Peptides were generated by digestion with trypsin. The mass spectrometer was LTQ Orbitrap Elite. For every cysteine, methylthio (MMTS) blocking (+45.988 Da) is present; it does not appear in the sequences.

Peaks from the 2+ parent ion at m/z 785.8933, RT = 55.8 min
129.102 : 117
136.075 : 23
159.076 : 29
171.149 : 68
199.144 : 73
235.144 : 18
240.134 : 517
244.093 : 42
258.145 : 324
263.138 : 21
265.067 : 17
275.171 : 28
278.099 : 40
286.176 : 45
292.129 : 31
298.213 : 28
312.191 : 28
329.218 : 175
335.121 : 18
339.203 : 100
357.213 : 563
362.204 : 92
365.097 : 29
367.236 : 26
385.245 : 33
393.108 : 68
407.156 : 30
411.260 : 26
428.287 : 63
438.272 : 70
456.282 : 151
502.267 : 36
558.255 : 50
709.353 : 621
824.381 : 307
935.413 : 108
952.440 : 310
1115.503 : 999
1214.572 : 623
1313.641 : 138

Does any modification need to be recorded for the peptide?
No, none to report.

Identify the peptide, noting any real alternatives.
- ASVVVYQDPSYSGAK, probability 0.99

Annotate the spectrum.
- y1-H2O, 129.102
- imm. Y, 136.075
- b2, 159.076
- int. VV-CO, 171.149
- int. VV, 199.144
- int. VY-CO, 235.144
- b3-H2O, 240.134
- int. QD, 244.093
- b3, 258.145
- int. VY, 263.138
- y3, 275.171
- int. SVV, 286.176
- int. YQ, 292.129
- int. VVV, 298.213
- a4, 329.218
- b4-H2O, 339.203
- b4, 357.213
- y4, 362.204
- int. SVVV, 385.245
- int. YQD, 407.156
- a5, 428.287
- b5-H2O, 438.272
- b5, 456.282
- y10++, 558.255
- y7, 709.353
- y8, 824.381
- y9-NH3, 935.413
- y9, 952.440
- y10, 1115.503
- y11, 1214.572
- y12, 1313.641

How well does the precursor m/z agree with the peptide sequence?
Calculated m/z: 785.8910; error: +2.9 ppm.